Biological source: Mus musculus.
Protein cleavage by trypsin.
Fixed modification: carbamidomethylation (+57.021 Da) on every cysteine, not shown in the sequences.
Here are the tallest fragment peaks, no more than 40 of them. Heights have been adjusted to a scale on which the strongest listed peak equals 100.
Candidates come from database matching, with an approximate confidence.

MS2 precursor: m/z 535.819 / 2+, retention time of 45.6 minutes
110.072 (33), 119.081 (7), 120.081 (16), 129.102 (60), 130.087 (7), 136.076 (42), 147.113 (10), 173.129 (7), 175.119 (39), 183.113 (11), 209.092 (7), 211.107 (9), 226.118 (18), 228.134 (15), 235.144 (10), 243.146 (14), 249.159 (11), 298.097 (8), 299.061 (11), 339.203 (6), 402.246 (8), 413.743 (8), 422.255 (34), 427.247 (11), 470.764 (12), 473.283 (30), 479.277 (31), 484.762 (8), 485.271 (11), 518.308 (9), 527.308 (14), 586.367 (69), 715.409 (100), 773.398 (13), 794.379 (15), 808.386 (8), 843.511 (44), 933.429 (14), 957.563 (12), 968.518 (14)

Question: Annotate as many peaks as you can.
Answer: {"y1 +R": 175.119, "y3 +NI": 402.246, "y4 +A": 473.283, "y5 +L": 586.367, "y6 +E": 715.409, "y7 +K": 843.511, "y7^2": 422.255, "y8^2 +N": 479.277, "b2 +IN": 228.134, "b4 +KE": 485.271, "y7-17^2": 413.743, "y8-17^2": 470.764, "b2-17": 211.107, "b3-17": 339.203, "parent-17^2": 527.308, "internal NK": 243.146}

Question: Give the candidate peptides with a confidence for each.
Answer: INKELANIR [firm, 99%]